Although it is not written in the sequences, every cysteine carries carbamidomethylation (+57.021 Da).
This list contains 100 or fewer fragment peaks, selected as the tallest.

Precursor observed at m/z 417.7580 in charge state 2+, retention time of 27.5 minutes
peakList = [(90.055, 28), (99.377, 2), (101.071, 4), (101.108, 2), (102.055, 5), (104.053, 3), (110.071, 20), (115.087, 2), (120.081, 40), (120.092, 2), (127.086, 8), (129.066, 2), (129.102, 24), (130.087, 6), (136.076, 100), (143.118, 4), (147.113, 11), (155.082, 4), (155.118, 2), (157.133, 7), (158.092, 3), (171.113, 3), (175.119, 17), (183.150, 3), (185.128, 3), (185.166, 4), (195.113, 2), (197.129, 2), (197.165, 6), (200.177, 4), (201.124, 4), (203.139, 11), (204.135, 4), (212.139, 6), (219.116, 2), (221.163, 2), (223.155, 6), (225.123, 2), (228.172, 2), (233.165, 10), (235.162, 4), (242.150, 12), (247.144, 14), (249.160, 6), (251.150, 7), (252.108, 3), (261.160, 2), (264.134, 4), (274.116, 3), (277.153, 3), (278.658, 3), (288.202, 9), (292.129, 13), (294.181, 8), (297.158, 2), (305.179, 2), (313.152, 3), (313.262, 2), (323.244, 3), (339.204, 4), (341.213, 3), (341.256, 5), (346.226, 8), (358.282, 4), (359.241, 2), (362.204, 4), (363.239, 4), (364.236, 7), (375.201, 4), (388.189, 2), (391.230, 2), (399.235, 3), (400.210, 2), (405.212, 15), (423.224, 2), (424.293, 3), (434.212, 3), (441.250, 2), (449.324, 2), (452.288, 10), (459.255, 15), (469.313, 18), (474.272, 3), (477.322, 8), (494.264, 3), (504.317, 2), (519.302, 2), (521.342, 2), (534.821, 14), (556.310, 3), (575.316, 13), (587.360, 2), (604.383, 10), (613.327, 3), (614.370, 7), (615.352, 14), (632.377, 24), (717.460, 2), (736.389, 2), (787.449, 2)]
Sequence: KVIQYLA
Confidence: 0.90
Formula: C40H67N9O10
Monoisotopic mass: 833.5011 Da
Mass error: +0.4 ppm
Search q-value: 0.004
Precursor neutral mass: 833.501 Da
Specificity: one end was not made by the enzyme
Order not fixed by the main ion series: K1-V2
Assigned peaks: 136.076 Y immonium | 90.055 y_1 | 632.377 b_5 | 469.313 b_4 | 405.212 int(IQY) | 615.352 b_5-NH3 | 203.139 y_2 | 604.383 a_5 | 452.288 b_4-NH3 | 364.236 b_6-H2O^2 | 614.370 b_5-H2O | 341.256 b_3 | 235.162 b_4^2 | 200.177 a_2 | 101.071 Q immonium | 185.128 y_2-H2O | 323.244 b_3-H2O | 494.264 y_4 | 228.172 b_2 | 313.262 a_3 | 101.108 a_1

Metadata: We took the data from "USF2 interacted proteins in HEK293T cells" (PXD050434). Source species: Homo sapiens. Conditions of this sample: strain: HEK293T; material: cells; genotype: overexpression of GFP-USF2; treatment: GFP-Trap pull-down (bait GFP-USF2); extract: GFP-Trap eluate. The proteins underwent trypsin digestion. The peptide ions were fragmented by HCD; the mass spectrometer was Orbitrap Exploris 240.